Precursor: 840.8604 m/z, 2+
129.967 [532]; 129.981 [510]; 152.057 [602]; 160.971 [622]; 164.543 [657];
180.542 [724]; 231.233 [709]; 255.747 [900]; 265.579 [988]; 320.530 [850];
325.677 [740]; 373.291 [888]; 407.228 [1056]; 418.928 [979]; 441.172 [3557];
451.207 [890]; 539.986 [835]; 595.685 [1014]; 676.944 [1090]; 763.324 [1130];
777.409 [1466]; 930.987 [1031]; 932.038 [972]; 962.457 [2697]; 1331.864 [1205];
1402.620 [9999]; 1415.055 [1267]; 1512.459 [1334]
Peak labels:
m/z 407.228: y3
m/z 441.172: int DPNN
m/z 962.457: y9
m/z 1402.620: y13
Peptide call: YDPNNDPNATGDPYK (60%); or something unlisted (40%)

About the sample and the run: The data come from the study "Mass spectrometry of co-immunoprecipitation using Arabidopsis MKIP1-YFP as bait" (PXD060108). Organism of origin: Arabidopsis thaliana. Sample conditions: strain: Col-0; extract: anti-YFP co-immunoprecipitate. Proteins were proteolysed with trypsin. The instrument in this experiment was Q Exactive. The peak lists were processed by MaxQuant, which moves fragments of known charge to their 1+ m/z.